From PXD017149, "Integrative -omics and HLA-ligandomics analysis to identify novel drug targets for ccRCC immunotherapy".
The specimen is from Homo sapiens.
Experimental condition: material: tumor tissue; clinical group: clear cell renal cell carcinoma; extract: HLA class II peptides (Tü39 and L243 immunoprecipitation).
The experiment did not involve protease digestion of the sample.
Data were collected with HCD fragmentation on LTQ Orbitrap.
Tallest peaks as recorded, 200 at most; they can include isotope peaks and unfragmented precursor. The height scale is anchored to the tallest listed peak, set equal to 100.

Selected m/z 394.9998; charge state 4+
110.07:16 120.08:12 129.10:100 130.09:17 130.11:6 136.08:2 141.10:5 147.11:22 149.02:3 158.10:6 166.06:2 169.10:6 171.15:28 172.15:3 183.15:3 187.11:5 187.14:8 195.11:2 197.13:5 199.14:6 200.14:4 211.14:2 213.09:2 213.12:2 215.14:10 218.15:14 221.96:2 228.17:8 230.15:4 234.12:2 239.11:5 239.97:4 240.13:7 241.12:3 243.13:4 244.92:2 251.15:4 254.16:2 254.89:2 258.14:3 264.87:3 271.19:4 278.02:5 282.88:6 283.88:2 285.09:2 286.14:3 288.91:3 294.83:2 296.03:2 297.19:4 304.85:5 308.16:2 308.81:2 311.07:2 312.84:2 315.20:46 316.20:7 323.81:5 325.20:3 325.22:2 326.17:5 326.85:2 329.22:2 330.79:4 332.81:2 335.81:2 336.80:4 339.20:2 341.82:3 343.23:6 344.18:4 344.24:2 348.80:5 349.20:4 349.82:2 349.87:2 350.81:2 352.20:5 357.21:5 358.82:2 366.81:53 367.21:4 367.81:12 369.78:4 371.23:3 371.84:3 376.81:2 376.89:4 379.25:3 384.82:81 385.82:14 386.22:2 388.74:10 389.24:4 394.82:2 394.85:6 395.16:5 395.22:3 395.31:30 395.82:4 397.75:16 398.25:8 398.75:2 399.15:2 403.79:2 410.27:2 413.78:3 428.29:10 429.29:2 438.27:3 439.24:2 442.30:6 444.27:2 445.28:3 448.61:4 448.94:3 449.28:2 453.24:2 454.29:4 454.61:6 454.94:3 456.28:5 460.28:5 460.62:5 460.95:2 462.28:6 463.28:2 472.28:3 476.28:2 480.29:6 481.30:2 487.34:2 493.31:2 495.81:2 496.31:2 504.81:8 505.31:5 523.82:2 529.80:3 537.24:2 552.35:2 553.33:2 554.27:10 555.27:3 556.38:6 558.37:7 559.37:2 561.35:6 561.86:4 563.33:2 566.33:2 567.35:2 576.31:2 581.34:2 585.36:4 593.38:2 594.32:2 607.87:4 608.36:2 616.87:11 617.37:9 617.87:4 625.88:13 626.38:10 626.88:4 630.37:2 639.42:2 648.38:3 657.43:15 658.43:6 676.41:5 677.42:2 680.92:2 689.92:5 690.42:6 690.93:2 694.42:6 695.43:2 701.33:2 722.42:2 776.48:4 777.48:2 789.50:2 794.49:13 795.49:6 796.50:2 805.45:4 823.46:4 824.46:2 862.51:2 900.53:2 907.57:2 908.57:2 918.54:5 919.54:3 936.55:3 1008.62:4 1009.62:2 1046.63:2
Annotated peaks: y1-H2O = 129.10 | y3 = 315.20 | a2 = 171.15 | y1 = 147.11 | y1-NH3 = 130.09 | imm H = 110.07 | y7²⁺ = 397.75 | y6 = 657.43 | y2 = 218.15 | y7 = 794.49 | y11²⁺ = 625.88 | y11-H2O²⁺ = 616.87 | y11²⁺ iso1 = 626.38 | y7-H2O²⁺ = 388.74 | y4 = 428.29 | y11-H2O²⁺ iso1 = 617.37 | y9²⁺ = 504.81 | y7²⁺ iso1 = 398.25 | y3 iso1 = 316.20 | internal IHTK = 480.29 | internal TKL = 343.23 | y6 iso1 = 658.43 | b2 = 199.14 | y12²⁺ iso1 = 690.42 | y10²⁺ = 561.35 | y7 iso1 = 795.49 | y3²⁺ = 158.10 | y5 = 556.38 | y1-H2O iso1 = 130.11 | internal VKE = 357.21 | internal EIT-H2O = 326.17 | y12³⁺ = 460.28 | b4 = 456.28 | internal TIH = 352.20 | y9²⁺ iso1 = 505.31 | y12²⁺ = 689.92 | y12³⁺ iso1 = 460.62 | y8²⁺ = 454.29 | internal EIT = 344.18 | y3-H2O = 297.19 | internal HTK = 367.21 | y7-H2O²⁺ iso1 = 389.24 | y7-H2O = 776.48 | y9 = 1008.62 | internal HTK-H2O = 349.20 | y11-H2O²⁺ iso2 = 617.87 | y11²⁺ iso2 = 626.88 | y2-H2O = 200.14 | y10²⁺ iso1 = 561.86 | internal KEIT = 472.28 | y8-H2O²⁺ = 445.28 | internal KEI = 371.23 | a2 iso1 = 172.15 | b4-H2O = 438.27 | internal IHTK iso1 = 481.30 | y13³⁺ = 493.31 | y9 iso1 = 1009.62 | y9-H2O²⁺ = 495.81 | y7²⁺ iso2 = 398.75 | internal VKE-H2O = 339.20 | y4 iso1 = 429.29 | y6²⁺ = 329.22 | y8 = 907.57 | internal TKL iso1 = 344.24 | y12³⁺ iso2 = 460.95 | y6-H2O = 639.42 | y8 iso1 = 908.57 | y12²⁺ iso2 = 690.93 | y4-H2O = 410.27 | y9-H2O²⁺ iso1 = 496.31 | y7-H2O iso1 = 777.48 | internal TKL-H2O = 325.22 | internal TIHT = 453.24 | y12-H2O²⁺ = 680.92 | y10-H2O²⁺ = 552.35 | y7 iso2 = 796.50
What it could be: {"VVKEITIHTKLPAK": 0.99}
Modified residues: none | Theoretical neutral mass: 1575.9712 Da | Error: -0.7 ppm | Matched intensity: 50% | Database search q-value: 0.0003 | Source protein: Podocalyxin (PODXL, O00592) | Residues: 409-422 | Protein's organism: Homo sapiens | Observed mass: 1575.970 Da